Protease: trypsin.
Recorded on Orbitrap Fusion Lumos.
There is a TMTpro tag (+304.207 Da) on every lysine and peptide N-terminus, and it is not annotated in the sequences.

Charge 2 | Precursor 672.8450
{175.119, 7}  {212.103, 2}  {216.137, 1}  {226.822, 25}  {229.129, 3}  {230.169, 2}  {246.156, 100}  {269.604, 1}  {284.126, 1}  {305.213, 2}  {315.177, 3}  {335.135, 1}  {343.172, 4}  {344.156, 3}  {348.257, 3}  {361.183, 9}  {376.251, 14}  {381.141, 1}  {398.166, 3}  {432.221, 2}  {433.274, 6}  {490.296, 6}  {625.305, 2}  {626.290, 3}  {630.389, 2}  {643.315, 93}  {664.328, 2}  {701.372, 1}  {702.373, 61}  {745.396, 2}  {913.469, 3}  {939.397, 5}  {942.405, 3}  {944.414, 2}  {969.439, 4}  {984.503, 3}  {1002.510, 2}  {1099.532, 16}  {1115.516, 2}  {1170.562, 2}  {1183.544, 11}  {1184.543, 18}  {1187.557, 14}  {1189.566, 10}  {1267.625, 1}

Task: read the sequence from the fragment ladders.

Precursor record: m/z 672.8450 | charge 2+ | neutral mass 1343.675 Da.

From a start of water plus a proton (19.018), the y ions read from the C-terminal end:
y1 175.119: +156.101 = R
y2 246.156: +71.037 = A
y3 361.183: +115.027 = tentatively D
y4 432.221: +71.038 = A
y6 643.315: +211.094 = a gap that could be N + P
y(n) 969.439: +326.124 = tentatively Y + Y
From the final y ion to the whole peptide (MH+): 375.24 = A with the terminal +304.21

Starting from a proton (1.007), the b series reads from the N-terminus:
b1 376.251: +375.244 = A with the terminal +304.21
b2 433.274: +57.023 = G
b3 490.296: +57.022 = G
b5 702.373: +212.077 = a gap that could be D + P
b7 913.469: +211.096 = a gap that could be N + P
b8 984.503: +71.034 = A
b9 1099.532: +115.029 = tentatively D
b10 1170.562: +71.030 = A
How far from the last b ion to MH+ minus water? 156.11 = R

Together the steps give AGG<212.077><211.096>A<115.029>AR, with each open stretch written as its mass.

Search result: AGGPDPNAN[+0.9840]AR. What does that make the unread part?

212.077 Da is PD, whose residues add up to 212.080.
211.096 Da is PN, whose residues add up to 211.096.
115.029 Da is N[+0.9840], whose residues add up to 115.027.
Its calculated mass is 1343.675 Da, and the precursor gives 1343.675.

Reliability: 0.99
Labelled peaks: y1 (175.119); y2 (246.156); y3 (361.183); y4 (432.221); y6 (643.315); y10 (969.439); b1 (376.251); b2 (433.274); b3 (490.296); b5 (702.373); b7 (913.469); b8 (984.503); b9 (1099.532); b10 (1170.562); y2-NH3 (229.129); y3-H2O (343.172); y3-NH3 (344.156); y6-NH3 (626.290); a1 (348.257); precursor-NH3^2 (664.328); int PN (212.103); int DPNA (398.166); tag ion (305.213)